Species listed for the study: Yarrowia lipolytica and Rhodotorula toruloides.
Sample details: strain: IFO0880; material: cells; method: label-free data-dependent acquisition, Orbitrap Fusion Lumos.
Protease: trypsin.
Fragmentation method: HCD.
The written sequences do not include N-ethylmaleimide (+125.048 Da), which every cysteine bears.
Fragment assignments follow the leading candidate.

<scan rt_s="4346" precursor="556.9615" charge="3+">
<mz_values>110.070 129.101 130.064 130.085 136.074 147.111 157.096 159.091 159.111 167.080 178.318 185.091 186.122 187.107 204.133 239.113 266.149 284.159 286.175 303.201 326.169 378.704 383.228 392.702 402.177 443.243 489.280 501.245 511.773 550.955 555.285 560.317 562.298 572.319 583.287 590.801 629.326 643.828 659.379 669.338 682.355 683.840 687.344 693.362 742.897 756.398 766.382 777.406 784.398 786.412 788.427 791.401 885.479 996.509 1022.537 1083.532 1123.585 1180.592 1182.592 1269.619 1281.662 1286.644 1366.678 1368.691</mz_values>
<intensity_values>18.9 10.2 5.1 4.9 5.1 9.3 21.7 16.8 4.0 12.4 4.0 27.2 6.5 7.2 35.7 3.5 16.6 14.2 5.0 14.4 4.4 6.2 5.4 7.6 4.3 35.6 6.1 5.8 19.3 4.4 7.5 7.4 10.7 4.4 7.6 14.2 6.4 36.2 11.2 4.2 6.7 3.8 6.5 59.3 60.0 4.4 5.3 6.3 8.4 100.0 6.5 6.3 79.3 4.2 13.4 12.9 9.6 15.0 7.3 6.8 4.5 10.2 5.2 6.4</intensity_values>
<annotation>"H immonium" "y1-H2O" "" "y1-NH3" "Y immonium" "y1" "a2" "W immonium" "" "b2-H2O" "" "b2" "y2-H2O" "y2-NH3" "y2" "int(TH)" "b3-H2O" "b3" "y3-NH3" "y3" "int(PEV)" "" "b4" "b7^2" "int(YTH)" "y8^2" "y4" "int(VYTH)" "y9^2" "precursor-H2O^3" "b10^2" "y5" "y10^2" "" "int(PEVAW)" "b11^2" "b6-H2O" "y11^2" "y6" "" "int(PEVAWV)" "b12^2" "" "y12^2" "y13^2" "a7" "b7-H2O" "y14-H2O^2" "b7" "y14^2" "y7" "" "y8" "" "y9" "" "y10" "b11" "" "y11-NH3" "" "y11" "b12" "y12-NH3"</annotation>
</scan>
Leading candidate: PSVVYTHPEVAWVGK, 0.99
Molecular formula: C79H117N19O21
Explained intensity: 92%
Bonds covered: 14 of 14
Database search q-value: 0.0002
Precursor neutral mass: 1667.863 Da
Specificity: one end was not made by the enzyme